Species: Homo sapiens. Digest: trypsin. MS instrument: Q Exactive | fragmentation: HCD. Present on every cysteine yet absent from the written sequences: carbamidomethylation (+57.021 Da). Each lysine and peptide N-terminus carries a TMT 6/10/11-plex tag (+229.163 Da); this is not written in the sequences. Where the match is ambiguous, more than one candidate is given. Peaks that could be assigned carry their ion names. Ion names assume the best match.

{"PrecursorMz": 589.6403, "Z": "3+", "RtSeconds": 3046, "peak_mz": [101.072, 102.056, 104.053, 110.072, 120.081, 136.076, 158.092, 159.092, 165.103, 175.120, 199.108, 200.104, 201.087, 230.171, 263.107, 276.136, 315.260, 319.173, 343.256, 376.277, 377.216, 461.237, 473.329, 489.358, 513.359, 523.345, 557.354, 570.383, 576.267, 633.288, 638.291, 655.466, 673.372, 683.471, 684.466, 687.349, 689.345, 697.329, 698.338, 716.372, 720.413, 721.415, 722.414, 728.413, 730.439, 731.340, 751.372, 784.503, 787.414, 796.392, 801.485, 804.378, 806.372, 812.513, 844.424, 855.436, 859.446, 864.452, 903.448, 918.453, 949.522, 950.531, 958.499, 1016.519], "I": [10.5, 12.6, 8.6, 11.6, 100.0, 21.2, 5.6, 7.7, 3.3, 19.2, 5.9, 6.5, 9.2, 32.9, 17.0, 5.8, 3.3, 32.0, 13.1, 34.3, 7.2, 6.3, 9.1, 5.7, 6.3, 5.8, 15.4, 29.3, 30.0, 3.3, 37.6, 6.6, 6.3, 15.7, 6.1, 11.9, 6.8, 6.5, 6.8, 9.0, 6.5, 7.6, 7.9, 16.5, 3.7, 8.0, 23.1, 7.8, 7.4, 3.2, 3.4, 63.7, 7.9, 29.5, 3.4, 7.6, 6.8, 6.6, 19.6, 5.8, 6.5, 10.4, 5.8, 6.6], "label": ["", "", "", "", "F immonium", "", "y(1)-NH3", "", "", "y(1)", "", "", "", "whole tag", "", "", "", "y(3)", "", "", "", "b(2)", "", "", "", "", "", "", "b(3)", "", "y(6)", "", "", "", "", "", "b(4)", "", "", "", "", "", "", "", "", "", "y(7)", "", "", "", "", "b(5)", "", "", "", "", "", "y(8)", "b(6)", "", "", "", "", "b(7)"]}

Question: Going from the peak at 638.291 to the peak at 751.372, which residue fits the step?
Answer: Observed 113.081, residue mass 113.084, matched to leucine or isoleucine (L/I).

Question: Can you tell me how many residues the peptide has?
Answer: Number of residues: 14.

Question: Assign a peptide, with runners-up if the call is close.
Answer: ACN(+0.98)LDVILGFDGSR (confidence 99%)